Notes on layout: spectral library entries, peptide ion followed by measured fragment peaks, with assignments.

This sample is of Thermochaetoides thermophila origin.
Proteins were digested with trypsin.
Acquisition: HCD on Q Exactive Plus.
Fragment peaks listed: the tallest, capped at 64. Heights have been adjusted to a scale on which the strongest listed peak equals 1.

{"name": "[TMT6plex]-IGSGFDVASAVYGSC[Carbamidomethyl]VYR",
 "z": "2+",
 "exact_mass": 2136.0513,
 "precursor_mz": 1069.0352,
 "msms": [[110.071,0.08],[118.836,0.11],[118.892,0.08],[120.080,0.09,"immonium F"],[136.076,0.16,"immonium Y"],[138.054,0.06],[168.065,0.06],[173.466,0.68],[175.118,0.28,"y1"],[230.170,1.00,"tag ion"],[248.180,0.17],[289.161,0.06],[301.206,0.10],[315.259,0.29,"a1"],[343.253,0.30,"b1"],[376.274,0.09],[400.274,0.12,"b2"],[487.306,0.12,"b3"],[534.278,0.21],[544.329,0.08,"b4"],[565.270,0.10],[583.811,0.07],[640.353,0.09],[663.332,0.07],[663.402,0.09,"a5"],[691.397,0.06,"b5"],[720.367,0.11],[741.333,0.07,"y6"],[762.400,0.09],[783.446,0.12],[783.779,0.09],[806.422,0.48,"b6"],[833.440,0.23],[856.496,0.10],[865.933,0.06],[904.398,0.09,"y7"],[905.491,0.09,"b7"],[906.494,0.12],[930.466,0.06],[958.484,0.06],[969.581,0.12],[971.475,0.07],[976.528,0.07,"b8"],[977.532,0.09],[999.544,0.06],[999.878,0.06],[1024.025,0.09],[1051.524,0.06],[1060.533,0.24],[1064.562,0.07],[1075.500,0.07],[1134.596,0.10,"b10"],[1135.601,0.12,"b10 iso1"],[1161.534,0.08,"y10"],[1162.538,0.11,"y10 iso1"],[1174.155,0.08],[1232.566,0.09,"y11"],[1233.571,0.12,"y11 iso1"],[1234.665,0.12],[1331.635,0.21,"y12"],[1332.645,0.39],[1398.740,0.06],[1795.808,0.11],[1932.051,0.09]]}
Assignment confidence: confident

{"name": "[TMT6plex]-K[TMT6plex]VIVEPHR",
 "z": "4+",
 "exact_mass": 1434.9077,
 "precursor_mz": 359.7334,
 "msms": [[102.055,0.06,"immonium E"],[110.071,0.11,"immonium H"],[112.087,0.02,"immonium R-NH3"],[116.070,0.02],[155.093,0.02],[156.076,0.02],[156.592,0.03,"y2²⁺"],[158.092,0.04,"y1-NH3"],[166.061,0.03],[175.119,0.39,"y1"],[205.119,0.15,"y3²⁺"],[207.124,0.02,"int. PH-CO"],[217.108,0.02],[230.170,0.08,"tag ion"],[234.135,0.02],[235.119,0.11,"int. PH"],[252.145,0.07],[260.635,0.02,"y4-H2O²⁺"],[277.140,0.04],[278.124,0.03],[280.220,0.16],[293.714,0.03],[294.167,0.03,"y2-H2O"],[294.217,0.38,"b1²⁺"],[295.151,0.08,"y2-NH3"],[312.177,0.34,"y2"],[322.161,0.02],[329.252,0.06],[329.754,0.63],[343.255,0.11],[343.751,0.97,"b2²⁺"],[346.150,0.02],[378.299,0.05],[385.795,0.05],[386.296,0.53],[391.219,0.02,"y3-H2O"],[392.203,0.06,"y3-NH3"],[399.794,0.10],[400.293,1.00,"b3²⁺"],[409.230,0.51,"y3"],[427.832,0.02],[430.300,0.03],[432.311,0.02],[433.309,0.04],[435.830,0.13],[449.331,0.02],[449.827,0.19,"b4²⁺"],[460.230,0.02],[500.350,0.05],[503.235,0.03],[514.349,0.08,"b5²⁺"],[520.262,0.16,"y4-H2O"],[529.369,0.03],[531.380,0.03],[532.378,0.04],[538.273,0.07,"y4"],[587.428,0.04,"b1"],[617.468,0.02],[637.341,0.04,"y5"],[642.454,0.02],[644.465,0.02],[645.463,0.03],[686.496,0.03,"b2"],[799.579,0.02,"b3"]]}
Assignment confidence: confident